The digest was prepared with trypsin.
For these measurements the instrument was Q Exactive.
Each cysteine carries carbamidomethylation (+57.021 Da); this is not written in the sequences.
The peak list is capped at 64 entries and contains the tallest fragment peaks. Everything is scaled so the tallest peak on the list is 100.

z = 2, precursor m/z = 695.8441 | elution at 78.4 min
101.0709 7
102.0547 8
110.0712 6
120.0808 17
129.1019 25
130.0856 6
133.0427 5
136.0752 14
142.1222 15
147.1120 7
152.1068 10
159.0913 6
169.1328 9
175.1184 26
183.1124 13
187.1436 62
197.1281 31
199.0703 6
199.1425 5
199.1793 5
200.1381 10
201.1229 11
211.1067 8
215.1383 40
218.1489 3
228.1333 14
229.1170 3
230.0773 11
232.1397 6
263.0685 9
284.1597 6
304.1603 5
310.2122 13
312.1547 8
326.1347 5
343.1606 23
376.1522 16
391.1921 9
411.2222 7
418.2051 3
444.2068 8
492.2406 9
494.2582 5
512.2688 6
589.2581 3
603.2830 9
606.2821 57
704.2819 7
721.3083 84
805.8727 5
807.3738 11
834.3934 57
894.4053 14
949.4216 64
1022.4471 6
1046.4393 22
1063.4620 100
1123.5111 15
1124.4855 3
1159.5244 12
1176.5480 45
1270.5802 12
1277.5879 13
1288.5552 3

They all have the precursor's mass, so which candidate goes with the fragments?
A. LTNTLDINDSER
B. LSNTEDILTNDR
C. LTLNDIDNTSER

Candidate C.

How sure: 0.99
Annotated peaks:
102.05,immonium E
175.12,y1+
187.14,a2+
197.13,b2-H2O+
200.14,int. LN-CO
201.12,int. DI-CO
215.14,b2+
228.13,int. LN
229.12,int. DI
230.08,int. ND
304.16,y2+
310.21,b3-H2O+
343.16,int. LND
391.19,y3+
444.21,int. TLND
492.24,y4+
589.26,y5-NH3+
606.28,y5+
704.28,y6-NH3+
721.31,y6+
834.39,y7+
949.42,y8+
1046.44,y9-NH3+
1063.46,y9+
1159.52,y10-NH3+
1176.55,y10+
1277.59,y11+